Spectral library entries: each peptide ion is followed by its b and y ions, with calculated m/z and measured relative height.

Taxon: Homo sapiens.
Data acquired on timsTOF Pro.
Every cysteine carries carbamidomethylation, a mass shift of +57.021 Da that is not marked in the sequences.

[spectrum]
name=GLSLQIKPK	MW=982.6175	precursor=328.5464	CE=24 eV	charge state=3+
|ProductMz|intensity %|label|
|:---|:---|:---|
|244.166|100|y2|
|363.747|85|y6++|
|372.261|62|y3|
|485.345|28|y4|
|613.403|55|y5|
|813.519|15|y7|

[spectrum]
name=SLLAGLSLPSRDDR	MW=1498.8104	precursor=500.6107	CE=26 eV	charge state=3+
|ProductMz|intensity %|label|
|:---|:---|:---|
|290.146|55|y2|
|385.245|50|b4|
|473.241|16|y8++|
|558.294|100|y10++|
|593.812|44|y11++|
|650.354|27|y12++|
|745.359|29|y6|

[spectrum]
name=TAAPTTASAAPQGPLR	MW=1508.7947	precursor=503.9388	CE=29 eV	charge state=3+
|ProductMz|intensity %|label|
|:---|:---|:---|
|288.203|50|y2|
|334.198|72|y6++|
|341.182|55|b4|
|369.716|52|y7++|
|385.256|37|y3|
|442.277|48|y4|
|543.277|36|b6|
|570.336|100|y5|
|614.314|15|b7|
|667.389|82|y6|
|701.346|6|b8|
|738.426|38|y7|
|772.384|62|b9|
|809.463|72|y8|
|896.495|7|y9|
|967.532|12|y10|
|1169.627|46|y12|

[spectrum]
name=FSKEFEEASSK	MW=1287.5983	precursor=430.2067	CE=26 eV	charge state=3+
|ProductMz|intensity %|label|
|:---|:---|:---|
|234.145|60|y2|
|321.177|58|y3|
|363.203|53|b3|
|392.214|49|y4|
|492.245|57|b4|
|521.257|52|y5|
|527.756|66|y9++|
|571.272|100|y10++|
|639.314|62|b5|
|650.299|30|y6|
|768.356|41|b6|
|797.368|34|y7|
|926.410|34|y8|

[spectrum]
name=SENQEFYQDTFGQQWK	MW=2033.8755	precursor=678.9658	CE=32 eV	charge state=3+
|ProductMz|intensity %|label|
|:---|:---|:---|
|333.192|43|y2|
|459.183|63|b4|
|461.251|58|y3|
|569.270|48|y9++|
|588.226|100|b5|
|589.309|33|y4|
|646.331|47|y5|
|735.294|45|b6|
|793.399|39|y6|
|894.447|48|y7|
|1009.474|62|y8|